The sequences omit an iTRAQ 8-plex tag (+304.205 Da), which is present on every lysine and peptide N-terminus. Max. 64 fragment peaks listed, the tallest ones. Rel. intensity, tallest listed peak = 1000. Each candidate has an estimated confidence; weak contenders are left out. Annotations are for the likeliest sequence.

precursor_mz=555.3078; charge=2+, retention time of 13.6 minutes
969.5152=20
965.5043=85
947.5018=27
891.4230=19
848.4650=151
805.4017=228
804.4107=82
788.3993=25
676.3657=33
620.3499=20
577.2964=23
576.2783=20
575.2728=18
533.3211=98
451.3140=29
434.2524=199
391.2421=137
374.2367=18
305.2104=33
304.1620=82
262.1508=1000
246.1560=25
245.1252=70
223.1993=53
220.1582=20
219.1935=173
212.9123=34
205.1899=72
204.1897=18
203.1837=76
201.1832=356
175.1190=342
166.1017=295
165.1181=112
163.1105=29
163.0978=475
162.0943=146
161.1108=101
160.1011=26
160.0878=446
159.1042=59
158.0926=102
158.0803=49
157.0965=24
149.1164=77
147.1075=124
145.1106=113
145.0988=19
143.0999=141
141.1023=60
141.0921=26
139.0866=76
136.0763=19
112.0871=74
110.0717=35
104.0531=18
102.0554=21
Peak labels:
- 175.1190: y1 +R
- 262.1508: y2 +S
- 577.2964: y5 +SLD
- 676.3657: y6 +V
- 434.2524: b1 +E
- 533.3211: b2 +V
- 620.3499: b3 +S
- 848.4650: b5 +LD
- 158.0926: y1-17
- 245.1252: y2-17
- 102.0554: E immonium
- 112.0871: R-17 immonium
- 305.2104: intact tag
First choice: EVSLDSR [good, 90%]
PTMs: only the fixed ones
Molecular formula: C39[13C]7H80N13[15N]O17
Calculated mass: 1108.6031 Da
Precursor mass error: -1.9 ppm
Explained intensity: 35%
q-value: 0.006
Stretches of unproven order: L4-D5

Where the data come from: This sample is of Acanthochromis polyacanthus origin. Sample conditions: material: whole brain; time: juvenile, 5 weeks old; extract: protein, tryptic peptides, SCX fractionated; mixed channels: control and elevated CO2 (short-term, long-term, inter-generational) for sensitive and tolerant parental phenotypes. The digest was prepared with trypsin. Instrument = Q Exactive HF.